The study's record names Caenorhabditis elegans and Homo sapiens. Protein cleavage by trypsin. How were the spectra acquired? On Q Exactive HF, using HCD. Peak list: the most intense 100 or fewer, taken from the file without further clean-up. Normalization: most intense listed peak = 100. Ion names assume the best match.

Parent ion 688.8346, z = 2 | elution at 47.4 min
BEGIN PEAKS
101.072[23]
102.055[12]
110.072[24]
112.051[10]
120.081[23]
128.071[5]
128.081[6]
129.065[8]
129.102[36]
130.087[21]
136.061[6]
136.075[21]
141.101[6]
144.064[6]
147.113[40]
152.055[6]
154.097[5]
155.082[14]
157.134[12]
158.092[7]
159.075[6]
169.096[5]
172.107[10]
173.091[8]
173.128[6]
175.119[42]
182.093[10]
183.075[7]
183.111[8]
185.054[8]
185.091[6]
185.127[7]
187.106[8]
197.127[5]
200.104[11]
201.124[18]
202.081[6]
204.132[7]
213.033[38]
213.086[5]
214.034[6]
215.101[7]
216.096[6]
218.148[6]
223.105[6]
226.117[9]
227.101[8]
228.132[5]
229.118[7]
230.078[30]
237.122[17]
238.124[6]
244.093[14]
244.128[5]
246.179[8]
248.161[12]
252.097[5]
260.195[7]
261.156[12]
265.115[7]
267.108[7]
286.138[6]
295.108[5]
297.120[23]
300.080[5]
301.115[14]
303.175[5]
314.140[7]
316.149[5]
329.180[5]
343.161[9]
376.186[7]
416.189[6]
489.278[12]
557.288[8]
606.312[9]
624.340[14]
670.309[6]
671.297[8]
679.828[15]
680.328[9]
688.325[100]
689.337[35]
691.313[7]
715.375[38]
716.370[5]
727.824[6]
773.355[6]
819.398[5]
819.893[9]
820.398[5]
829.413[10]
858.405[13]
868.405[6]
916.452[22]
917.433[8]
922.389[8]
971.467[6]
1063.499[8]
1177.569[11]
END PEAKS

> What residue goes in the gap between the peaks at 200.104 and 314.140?
Between the peaks lies a gap of 114.036, matching asparagine (N), for which the residue mass is 114.043.

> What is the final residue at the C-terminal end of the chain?
That is arginine (R).

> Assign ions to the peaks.
101.072 a1; 102.055 immonium E; 120.081 immonium F; 158.092 y1-NH3; 172.107 a2; 175.119 y1; 182.093 b2-H2O; 183.075 b2-NH3; 200.104 b2; 297.120 b3-NH3; 303.175 y2; 314.140 b3; 316.149 ESV internal; 489.278 y4; 679.828 prec-H2O^2; 680.328 prec-H2O^2 isotope; 715.375 y6; 829.413 y7; 916.452 y8; 1063.499 y9; 1177.569 y10

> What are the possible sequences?
QANFSNPESVQR
ID confidence: 99%
Next best: -

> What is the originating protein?
Exocyst complex component 1 (sec-3, Q20678, Caenorhabditis elegans), residues 295 to 306.

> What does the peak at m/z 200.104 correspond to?
That's b2 at m/z 200.104, in other words the first 2 residues (QA), charge 1+.

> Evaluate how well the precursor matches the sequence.
The deviation from the calculated m/z of 688.8313 is +4.8 ppm.